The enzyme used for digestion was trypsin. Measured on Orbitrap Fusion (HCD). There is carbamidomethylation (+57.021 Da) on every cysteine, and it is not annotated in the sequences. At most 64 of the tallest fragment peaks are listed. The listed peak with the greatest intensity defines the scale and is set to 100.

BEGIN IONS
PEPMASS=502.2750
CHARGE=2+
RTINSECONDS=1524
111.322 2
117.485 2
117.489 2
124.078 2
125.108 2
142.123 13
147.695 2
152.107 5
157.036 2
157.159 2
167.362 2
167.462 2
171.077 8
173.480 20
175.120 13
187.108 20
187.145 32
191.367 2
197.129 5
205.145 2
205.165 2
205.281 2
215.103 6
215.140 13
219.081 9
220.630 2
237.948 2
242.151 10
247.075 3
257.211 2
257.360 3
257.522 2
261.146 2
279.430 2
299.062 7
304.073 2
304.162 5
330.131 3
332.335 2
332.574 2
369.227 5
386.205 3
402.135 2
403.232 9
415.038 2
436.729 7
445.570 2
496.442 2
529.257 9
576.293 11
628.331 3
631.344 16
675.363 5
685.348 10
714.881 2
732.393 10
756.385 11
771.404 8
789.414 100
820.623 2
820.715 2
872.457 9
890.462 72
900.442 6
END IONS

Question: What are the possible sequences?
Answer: ITGTEVVER
Probability correct: 99%

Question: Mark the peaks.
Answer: 175.12 -> y1 | 187.15 -> a2 | 197.13 -> b2-H2O | 215.14 -> b2 | 304.16 -> y2 | 386.21 -> y3-NH3 | 403.23 -> y3 | 436.73 -> y8-H2O++ | 631.34 -> y5 | 732.39 -> y6 | 771.40 -> y7-H2O | 789.41 -> y7 | 872.46 -> y8-H2O | 890.46 -> y8